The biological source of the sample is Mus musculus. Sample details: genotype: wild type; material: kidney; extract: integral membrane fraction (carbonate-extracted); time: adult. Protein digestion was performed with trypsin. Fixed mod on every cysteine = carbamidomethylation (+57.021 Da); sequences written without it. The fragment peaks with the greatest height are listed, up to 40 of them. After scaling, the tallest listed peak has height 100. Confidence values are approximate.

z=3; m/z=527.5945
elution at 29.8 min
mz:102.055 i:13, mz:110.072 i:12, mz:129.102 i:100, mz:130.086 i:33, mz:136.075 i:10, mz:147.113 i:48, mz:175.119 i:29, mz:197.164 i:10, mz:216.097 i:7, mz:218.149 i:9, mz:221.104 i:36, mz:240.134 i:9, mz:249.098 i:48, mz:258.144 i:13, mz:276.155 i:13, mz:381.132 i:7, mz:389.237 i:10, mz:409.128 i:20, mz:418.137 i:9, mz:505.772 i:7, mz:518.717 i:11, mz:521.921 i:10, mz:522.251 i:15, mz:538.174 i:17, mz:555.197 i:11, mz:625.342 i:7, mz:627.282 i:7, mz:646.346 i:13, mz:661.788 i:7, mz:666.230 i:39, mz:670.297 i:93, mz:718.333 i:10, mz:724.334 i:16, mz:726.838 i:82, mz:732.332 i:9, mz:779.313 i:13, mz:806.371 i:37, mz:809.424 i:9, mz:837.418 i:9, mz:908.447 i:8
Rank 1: KLSQEEYERQDR
Conf.: fairly high
Alternatives: none
Modifications: none
Monoisotopic mass: 1579.7590 Da
Explained intensity: 31%
Bond coverage: 3 of 11
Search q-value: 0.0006
Source protein: Transport and Golgi organization protein 1 homolog (Mia3, Q8BI84)
Position in protein: 1564-1575
Order taken from the database: S3-D11
Fragment assignments:
mz:102.055 i:13 ion:imm. E, mz:110.072 i:12 ion:?, mz:129.102 i:100 ion:?, mz:130.086 i:33 ion:?, mz:136.075 i:10 ion:imm. Y, mz:147.113 i:48 ion:?, mz:175.119 i:29 ion:y_1, mz:197.164 i:10 ion:?, mz:216.097 i:7 ion:?, mz:218.149 i:9 ion:?, mz:221.104 i:36 ion:?, mz:240.134 i:9 ion:?, mz:249.098 i:48 ion:?, mz:258.144 i:13 ion:?, mz:276.155 i:13 ion:?, mz:381.132 i:7 ion:?, mz:389.237 i:10 ion:?, mz:409.128 i:20 ion:?, mz:418.137 i:9 ion:?, mz:505.772 i:7 ion:?, mz:518.717 i:11 ion:?, mz:521.921 i:10 ion:p-NH3^3, mz:522.251 i:15 ion:p-NH3^3 iso1, mz:538.174 i:17 ion:?, mz:555.197 i:11 ion:?, mz:625.342 i:7 ion:?, mz:627.282 i:7 ion:?, mz:646.346 i:13 ion:?, mz:661.788 i:7 ion:y_10-NH3^2, mz:666.230 i:39 ion:?, mz:670.297 i:93 ion:y_10^2, mz:718.333 i:10 ion:y_11-NH3^2, mz:724.334 i:16 ion:?, mz:726.838 i:82 ion:y_11^2, mz:732.332 i:9 ion:?, mz:779.313 i:13 ion:?, mz:806.371 i:37 ion:?, mz:809.424 i:9 ion:?, mz:837.418 i:9 ion:?, mz:908.447 i:8 ion:?